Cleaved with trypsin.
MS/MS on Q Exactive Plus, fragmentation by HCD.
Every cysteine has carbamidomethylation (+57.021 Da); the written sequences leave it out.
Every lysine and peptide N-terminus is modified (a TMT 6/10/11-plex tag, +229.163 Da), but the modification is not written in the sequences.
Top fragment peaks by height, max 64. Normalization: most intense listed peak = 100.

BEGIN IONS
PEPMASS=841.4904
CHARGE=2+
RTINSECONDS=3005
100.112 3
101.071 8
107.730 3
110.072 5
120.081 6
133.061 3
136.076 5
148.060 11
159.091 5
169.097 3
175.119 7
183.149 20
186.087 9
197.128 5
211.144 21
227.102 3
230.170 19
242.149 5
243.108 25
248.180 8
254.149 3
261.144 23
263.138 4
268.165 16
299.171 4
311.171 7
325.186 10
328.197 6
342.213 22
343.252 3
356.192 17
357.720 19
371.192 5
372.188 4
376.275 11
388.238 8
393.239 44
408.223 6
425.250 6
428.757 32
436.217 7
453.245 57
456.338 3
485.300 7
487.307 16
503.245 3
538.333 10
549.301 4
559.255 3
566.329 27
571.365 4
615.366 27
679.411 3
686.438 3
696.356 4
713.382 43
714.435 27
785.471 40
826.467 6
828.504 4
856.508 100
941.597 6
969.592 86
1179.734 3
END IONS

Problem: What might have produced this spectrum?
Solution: SAVQVAALPLGGQIE
ID confidence: 99%

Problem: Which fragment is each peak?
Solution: 148.060 y1, 261.144 y2, 503.245 y5, 713.382 y7, 826.467 y8, 388.238 b2, 487.307 b3, 615.366 b4, 714.435 b5, 785.471 b6, 856.508 b7, 969.592 b8, 1179.734 b10, 371.192 y3-H2O, 696.356 y7-NH3, 686.438 a5, 941.597 a8, 183.149 int(LP-CO), 186.087 int(GQ), 211.144 int(LP), 242.149 int(QI), 243.108 int(GGQ), 268.165 int(PLG), 299.171 int(AVQ), 325.186 int(PLGG), 356.192 int(LGGQ), 453.245 int(PLGGQ), 566.329 int(PLGGQI), 101.071 Q immonium, 230.170 cleaved tag